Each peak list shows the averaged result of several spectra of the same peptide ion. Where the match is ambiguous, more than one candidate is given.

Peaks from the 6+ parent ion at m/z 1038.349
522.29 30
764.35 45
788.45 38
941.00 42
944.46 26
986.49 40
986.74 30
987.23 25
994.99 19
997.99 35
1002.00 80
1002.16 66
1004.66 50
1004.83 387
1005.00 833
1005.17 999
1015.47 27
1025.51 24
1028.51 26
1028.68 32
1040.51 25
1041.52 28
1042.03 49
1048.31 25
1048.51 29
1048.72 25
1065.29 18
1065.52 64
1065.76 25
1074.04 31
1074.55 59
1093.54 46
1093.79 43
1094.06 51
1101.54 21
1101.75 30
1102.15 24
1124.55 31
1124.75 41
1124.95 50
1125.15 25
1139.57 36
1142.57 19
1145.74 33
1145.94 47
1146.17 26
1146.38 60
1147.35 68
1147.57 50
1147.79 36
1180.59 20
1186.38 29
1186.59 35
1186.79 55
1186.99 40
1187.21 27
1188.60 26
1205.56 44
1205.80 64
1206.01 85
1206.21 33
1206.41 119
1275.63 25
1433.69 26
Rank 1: TTPPVLDSDGSFFLYSKLTVDKSRWQQGNVFSC(+57.02)SVMHEALHNHYTQKSLSLSPGK
How sure: 60%
Annotation: 1074.55 -> y19^2+i, 1004.66 -> y53^6, 941.00 -> y17^2, 986.49 -> y26^3, 788.45 -> y8, 1139.57 -> y20^2, 1074.04 -> y19^2, 1180.59 -> y21-NH3^2, 1142.57 -> b21^2

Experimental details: The method of fragmentation was HCD.